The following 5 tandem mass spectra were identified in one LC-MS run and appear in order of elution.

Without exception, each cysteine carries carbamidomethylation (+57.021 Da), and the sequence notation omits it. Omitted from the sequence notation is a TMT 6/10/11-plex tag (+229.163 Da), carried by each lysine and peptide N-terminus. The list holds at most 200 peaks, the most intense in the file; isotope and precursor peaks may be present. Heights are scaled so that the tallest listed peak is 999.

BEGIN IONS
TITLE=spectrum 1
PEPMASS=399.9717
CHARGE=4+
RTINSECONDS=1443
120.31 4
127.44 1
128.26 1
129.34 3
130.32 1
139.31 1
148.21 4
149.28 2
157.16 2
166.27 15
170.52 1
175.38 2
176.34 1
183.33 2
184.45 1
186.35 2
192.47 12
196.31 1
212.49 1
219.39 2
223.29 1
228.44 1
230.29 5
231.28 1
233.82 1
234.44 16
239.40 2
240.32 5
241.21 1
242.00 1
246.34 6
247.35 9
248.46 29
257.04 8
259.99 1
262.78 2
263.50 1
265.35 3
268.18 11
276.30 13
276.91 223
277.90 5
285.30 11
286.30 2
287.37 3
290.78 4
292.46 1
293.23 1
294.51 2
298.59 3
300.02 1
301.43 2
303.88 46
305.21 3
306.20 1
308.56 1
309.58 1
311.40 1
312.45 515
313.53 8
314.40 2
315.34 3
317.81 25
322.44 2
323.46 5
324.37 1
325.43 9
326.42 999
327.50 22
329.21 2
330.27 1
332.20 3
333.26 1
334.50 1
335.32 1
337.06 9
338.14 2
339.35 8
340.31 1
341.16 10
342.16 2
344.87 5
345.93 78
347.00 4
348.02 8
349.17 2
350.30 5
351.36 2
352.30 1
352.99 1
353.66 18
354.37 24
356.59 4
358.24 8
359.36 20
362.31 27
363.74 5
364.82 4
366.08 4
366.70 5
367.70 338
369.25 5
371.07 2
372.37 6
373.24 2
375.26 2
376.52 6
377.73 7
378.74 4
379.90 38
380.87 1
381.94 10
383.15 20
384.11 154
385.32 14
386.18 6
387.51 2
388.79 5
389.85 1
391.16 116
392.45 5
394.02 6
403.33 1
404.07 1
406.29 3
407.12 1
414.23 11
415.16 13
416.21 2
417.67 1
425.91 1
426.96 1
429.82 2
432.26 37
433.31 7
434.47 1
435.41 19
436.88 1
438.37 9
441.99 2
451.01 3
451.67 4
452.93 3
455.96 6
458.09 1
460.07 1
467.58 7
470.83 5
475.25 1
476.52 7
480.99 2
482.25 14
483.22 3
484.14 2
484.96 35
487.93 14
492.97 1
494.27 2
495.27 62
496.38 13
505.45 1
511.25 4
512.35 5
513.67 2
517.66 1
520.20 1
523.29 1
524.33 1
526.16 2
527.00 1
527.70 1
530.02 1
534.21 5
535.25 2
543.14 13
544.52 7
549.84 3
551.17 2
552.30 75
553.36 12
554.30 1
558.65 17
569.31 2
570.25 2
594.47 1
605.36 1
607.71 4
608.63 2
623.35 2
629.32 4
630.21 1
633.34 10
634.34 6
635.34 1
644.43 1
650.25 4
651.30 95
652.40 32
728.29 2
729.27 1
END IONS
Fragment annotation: 383.15 is y3 +HAR, 495.27 is b3 +AGH, 312.45 is b4^2+ +Q, 484.96 is b7^2+ +VM[+15.9949]V, 496.38 is b3 iso1
Putative peptide: AGHQVM[+15.9949]VFVHAR (98%)

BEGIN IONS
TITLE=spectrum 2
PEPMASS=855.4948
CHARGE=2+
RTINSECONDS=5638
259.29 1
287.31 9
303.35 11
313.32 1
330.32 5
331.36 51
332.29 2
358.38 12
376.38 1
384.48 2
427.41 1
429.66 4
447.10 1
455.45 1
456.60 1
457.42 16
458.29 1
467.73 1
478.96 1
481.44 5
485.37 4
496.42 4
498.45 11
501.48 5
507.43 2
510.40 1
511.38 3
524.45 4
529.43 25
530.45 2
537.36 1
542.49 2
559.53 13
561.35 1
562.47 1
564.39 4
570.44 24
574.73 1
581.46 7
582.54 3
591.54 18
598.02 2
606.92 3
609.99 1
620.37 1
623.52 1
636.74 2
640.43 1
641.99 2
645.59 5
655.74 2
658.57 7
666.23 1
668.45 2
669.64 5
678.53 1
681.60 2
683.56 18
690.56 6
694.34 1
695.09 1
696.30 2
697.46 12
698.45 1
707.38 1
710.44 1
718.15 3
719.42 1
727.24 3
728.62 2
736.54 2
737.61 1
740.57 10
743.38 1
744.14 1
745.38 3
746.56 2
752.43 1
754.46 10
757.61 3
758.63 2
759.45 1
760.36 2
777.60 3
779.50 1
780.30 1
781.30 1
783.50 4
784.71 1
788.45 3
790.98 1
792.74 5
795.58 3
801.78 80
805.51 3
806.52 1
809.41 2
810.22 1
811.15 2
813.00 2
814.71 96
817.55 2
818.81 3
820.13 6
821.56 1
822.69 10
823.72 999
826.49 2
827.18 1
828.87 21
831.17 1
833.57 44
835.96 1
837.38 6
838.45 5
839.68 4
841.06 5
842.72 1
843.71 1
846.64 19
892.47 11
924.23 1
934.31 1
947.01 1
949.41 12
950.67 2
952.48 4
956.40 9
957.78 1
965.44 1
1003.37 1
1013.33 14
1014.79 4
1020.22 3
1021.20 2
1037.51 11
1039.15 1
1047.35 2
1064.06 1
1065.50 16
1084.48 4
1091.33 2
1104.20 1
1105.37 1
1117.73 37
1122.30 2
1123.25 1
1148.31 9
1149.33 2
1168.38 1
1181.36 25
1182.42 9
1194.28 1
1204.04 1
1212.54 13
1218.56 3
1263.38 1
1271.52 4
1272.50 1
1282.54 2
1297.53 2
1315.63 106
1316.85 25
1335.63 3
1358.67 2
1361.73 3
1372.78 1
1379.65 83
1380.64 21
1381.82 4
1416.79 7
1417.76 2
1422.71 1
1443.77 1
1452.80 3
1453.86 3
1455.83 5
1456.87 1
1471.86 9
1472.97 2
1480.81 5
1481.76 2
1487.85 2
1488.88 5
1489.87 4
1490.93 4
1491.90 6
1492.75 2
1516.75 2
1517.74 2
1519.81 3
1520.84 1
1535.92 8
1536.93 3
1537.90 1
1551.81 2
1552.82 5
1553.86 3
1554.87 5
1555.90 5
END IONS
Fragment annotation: 1181.36 is y11, 1379.65 is y13 +PT, 331.36 is b1 +T, 529.43 is b3 +PT, 833.57 is b7-H2O, 530.45 is b3 iso1, 1182.42 is y11 iso1, 1380.64 is y13 iso1
Putative peptide: TPTPAGPTIM[+15.9949]PLIR (90%)

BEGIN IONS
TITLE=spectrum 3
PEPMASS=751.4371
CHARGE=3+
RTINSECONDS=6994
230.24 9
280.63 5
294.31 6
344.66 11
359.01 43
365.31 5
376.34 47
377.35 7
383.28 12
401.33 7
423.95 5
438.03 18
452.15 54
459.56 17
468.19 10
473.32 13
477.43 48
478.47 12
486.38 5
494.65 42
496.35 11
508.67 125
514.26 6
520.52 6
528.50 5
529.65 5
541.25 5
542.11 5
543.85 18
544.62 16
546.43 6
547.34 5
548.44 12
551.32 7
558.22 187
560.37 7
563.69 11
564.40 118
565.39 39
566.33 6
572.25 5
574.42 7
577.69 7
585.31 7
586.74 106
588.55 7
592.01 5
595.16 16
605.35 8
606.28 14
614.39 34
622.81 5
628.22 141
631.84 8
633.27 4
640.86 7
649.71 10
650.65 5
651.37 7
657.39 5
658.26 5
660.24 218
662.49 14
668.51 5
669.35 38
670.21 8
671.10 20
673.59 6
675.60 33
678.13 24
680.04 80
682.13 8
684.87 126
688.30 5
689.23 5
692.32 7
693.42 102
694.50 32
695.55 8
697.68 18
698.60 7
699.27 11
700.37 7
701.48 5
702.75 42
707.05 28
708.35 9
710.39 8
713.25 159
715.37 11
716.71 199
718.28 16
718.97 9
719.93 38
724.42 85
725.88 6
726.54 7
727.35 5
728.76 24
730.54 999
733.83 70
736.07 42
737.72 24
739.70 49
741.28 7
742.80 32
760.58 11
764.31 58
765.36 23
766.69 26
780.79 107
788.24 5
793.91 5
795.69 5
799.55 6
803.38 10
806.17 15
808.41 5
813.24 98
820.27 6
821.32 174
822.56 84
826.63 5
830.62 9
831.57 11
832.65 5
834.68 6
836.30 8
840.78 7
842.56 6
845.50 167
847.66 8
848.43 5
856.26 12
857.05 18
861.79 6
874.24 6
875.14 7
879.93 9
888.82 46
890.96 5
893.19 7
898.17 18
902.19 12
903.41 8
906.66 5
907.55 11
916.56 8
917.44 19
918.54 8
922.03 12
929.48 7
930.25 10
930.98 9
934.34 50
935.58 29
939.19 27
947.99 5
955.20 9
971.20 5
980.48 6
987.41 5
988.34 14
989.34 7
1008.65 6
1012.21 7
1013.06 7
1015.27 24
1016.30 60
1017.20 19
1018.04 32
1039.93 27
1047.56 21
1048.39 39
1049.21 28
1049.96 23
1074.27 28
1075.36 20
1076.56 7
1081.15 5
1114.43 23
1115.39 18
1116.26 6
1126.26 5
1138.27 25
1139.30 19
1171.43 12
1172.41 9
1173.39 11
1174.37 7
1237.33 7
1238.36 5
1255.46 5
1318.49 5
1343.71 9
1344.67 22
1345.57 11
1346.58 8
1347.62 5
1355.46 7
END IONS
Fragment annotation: 376.34 is y1 +K, 477.43 is y2 +T, 564.40 is y3 +S, 693.42 is y4 +E, 764.31 is y5 +A, 821.32 is y6 +G, 508.67 is b4^2+, 558.22 is b5^2+ +V, 586.74 is b6^2+ +G, 660.24 is b7^2+ +M[+15.9949], 780.79 is b10^2+ +LGA, 939.19 is b13^2+ +EST, 716.71 is b8^2+ or b2, 377.35 is y1 iso1, 478.47 is y2 iso1, 565.39 is y3 iso1, 694.50 is y4 iso1, 765.36 is y5 iso1
Putative peptide: KEWLVGM[+15.9949]LGAESTK (99%)

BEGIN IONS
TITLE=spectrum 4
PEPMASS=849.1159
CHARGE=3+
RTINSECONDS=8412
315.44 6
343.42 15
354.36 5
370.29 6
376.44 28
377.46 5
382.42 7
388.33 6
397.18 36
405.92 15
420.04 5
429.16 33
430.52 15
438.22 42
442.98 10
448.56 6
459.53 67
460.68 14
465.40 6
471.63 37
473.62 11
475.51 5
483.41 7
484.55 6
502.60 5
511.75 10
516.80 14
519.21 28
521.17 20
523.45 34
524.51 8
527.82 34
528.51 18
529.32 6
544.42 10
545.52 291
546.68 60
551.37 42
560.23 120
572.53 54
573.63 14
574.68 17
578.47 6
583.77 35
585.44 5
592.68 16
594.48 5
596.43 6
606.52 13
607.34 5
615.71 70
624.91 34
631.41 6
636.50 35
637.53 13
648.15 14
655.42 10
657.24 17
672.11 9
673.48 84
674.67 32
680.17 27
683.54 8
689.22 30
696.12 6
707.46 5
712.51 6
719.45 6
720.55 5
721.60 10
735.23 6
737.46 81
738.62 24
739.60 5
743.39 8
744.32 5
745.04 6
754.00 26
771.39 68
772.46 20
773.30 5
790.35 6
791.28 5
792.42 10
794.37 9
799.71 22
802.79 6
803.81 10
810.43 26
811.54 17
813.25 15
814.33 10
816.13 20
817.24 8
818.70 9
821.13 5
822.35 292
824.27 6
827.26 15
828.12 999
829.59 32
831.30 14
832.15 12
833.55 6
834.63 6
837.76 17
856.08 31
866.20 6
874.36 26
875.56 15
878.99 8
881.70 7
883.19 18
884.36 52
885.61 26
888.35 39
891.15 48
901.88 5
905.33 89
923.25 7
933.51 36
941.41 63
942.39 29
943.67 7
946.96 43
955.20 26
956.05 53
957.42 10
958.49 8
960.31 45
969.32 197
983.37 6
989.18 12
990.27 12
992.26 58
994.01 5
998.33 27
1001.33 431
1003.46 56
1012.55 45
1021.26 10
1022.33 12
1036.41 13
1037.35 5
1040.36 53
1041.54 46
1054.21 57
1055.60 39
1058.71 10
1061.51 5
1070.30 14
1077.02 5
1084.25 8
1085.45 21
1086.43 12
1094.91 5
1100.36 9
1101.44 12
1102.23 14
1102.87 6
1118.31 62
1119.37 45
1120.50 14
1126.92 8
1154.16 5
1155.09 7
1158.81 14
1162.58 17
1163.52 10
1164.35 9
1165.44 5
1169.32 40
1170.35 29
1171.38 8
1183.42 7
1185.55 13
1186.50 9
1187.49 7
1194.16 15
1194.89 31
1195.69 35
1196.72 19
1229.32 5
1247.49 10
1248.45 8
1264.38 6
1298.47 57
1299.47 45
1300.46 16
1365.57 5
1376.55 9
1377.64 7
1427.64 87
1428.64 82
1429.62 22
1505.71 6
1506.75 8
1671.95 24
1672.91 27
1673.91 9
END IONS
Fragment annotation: 737.46 is y4, 874.36 is y5 +H, 560.23 is y7^2+ +PF, 1001.33 is y15^2+, 771.39 is b5, 884.36 is b6 +L, 941.41 is b7 +G, 1040.36 is b8 +V, 1298.47 is b10 +EE, 1427.64 is b11 +E, 905.33 is b14^2+ +PFH, 1085.45 is b17^2+ +TIM[+15.9949], 822.35 is y12-H2O^2+, 738.62 is y4 iso1, 772.46 is b5 iso1, 942.39 is b7 iso1, 1299.47 is b10 iso1, 1428.64 is b11 iso1
Putative peptide: LSDPELGVEEEPFHTIM[+15.9949]K (99%)

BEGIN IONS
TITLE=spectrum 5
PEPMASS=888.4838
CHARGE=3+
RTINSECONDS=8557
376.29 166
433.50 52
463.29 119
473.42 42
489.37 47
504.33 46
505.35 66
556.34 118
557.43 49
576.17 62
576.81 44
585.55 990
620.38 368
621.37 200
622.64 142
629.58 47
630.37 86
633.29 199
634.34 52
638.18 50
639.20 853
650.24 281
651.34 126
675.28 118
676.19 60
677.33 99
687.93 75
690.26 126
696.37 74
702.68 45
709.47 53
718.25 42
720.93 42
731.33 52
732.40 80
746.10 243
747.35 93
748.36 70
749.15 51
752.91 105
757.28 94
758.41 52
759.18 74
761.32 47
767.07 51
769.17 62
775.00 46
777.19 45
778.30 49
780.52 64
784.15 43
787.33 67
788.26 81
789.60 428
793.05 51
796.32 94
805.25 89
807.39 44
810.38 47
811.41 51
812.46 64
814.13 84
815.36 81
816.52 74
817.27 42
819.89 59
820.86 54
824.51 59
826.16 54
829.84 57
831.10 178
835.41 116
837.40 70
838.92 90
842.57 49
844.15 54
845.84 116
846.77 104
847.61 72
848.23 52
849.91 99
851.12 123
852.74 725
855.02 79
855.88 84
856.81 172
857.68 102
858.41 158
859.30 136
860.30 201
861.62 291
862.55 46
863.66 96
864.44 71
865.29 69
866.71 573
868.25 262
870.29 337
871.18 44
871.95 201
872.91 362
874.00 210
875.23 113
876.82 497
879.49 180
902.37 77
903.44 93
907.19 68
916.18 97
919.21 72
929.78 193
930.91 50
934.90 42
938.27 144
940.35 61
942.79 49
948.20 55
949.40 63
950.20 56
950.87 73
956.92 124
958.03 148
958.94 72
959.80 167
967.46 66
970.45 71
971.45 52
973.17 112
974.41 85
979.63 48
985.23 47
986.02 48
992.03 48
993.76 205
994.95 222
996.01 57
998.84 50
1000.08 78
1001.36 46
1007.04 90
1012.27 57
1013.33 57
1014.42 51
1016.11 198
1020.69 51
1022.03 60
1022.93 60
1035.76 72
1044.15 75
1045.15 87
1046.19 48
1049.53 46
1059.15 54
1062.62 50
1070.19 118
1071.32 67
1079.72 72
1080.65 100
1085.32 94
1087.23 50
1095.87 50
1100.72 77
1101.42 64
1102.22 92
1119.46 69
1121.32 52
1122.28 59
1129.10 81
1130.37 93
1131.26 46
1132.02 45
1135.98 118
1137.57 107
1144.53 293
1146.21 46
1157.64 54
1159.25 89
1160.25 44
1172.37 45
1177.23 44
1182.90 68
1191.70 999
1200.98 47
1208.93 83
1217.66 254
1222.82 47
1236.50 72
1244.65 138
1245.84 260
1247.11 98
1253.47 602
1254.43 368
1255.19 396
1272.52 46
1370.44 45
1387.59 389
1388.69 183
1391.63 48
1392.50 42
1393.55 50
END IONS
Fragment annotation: 376.29 is y1 +K, 505.35 is y2 +E, 677.33 is y4 +TA, 639.20 is y7^2+ +KNQ, 959.80 is y12^2+, 1016.11 is y13^2+ +I, 1137.57 is y15^2+ +NE, 504.33 is b2 +CN, 633.29 is b3 +E, 1387.59 is b9, 872.91 is b10^2+ +K, 1144.53 is b15^2+, 634.34 is b3 iso1, 1388.69 is b9 iso1
Putative peptide: CNEIINWLDKNQTAEK (99%)

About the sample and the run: The sample was sourced from Homo sapiens. The study tests whether modulating Wnt signalling (WNT3A, WNT4, WNT5A, WNT5B, WNT5A plus WNT5B, or the tankyrase inhibitor G007-LK) helps hiPSC-derived stage 7 insulin-producing cells mature toward adult human islets. Cells from three hiPSC lines at stages S6, S7 day 7, S7 day 14 and Wnt-modulated S7 cells, together with pooled adult human islets, were compared by TMT 11-plex global proteomics. Each LC-MS run is one basic-pH fraction of a multiplexed pool, so each run holds all conditions. The protease here was trypsin. Instrument = Orbitrap Fusion; fragmentation = CID. MS2 resolution: low (0.5 m/z tolerance).